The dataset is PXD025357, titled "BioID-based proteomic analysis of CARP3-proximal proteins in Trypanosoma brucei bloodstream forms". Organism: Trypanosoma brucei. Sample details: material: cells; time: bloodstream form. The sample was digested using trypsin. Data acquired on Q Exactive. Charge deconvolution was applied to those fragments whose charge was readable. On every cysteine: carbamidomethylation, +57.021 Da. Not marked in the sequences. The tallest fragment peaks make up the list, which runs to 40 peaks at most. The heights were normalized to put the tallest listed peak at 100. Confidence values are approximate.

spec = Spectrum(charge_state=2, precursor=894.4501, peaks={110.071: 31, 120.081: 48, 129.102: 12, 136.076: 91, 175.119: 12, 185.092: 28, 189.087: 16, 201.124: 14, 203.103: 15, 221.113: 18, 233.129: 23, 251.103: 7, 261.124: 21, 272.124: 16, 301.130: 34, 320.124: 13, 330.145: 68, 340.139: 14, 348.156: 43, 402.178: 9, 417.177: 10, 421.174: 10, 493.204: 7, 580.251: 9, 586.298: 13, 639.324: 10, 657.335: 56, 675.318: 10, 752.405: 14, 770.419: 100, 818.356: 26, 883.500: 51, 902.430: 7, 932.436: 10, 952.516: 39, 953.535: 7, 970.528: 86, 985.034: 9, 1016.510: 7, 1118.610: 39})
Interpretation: HYTIAALLSPYSYSTT [99%]
Elemental formula: C83H122N18O26 | Precursor mass error: +4.4 ppm | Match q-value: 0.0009 | Protein: Transthyretin (TTR, O46375) | Taxon: Bos taurus | Cleavage: one end was not made by the enzyme | Stretches of unproven order: H1-Y2, I4-A5, P10-S14
Peak assignments: 110.071 immonium H, 136.076 immonium Y, 185.092 internal SP, 189.087 internal ST, 201.124 internal LS, 203.103 y2-H2O, 221.113 y2, 233.129 internal PY-CO, 251.103 internal YS, 261.124 internal PY, 301.130 b2, 330.145 internal SPY-H2O, 348.156 internal SPY, 402.178 b3, 586.298 b5, 639.324 b6-H2O, 657.335 b6, 752.405 b7-H2O, 770.419 b7, 818.356 y7, 883.500 b8, 952.516 b9-H2O, 970.528 b9